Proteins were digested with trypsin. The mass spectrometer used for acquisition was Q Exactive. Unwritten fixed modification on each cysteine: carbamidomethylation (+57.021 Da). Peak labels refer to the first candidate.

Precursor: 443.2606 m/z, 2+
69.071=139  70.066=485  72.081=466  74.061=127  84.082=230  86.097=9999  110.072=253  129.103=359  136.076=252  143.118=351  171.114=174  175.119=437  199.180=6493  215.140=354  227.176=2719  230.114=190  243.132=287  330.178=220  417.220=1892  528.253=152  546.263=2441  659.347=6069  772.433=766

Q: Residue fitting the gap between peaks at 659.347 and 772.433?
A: Gap 113.086: leucine or isoleucine (L/I), residue mass 113.084.

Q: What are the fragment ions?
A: 86.10 = imm L/I, 199.18 = a2, 659.35 = y6, 227.18 = b2, 546.26 = y5, 417.22 = y4, 772.43 = y7, 175.12 = y1, 215.14 = IE-CO internal, 243.13 = IE internal, 330.18 = y6^2, 528.25 = y5-H2O

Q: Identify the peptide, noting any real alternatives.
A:
* IIIEGQGR (0.99)

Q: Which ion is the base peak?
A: m/z 86.097: imm L/I, the immonium ion of leucine or isoleucine.

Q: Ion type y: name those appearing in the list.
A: y1, y4, y5, y6 and y7.

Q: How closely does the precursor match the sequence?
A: Calculated m/z: 443.2613; error: -1.5 ppm.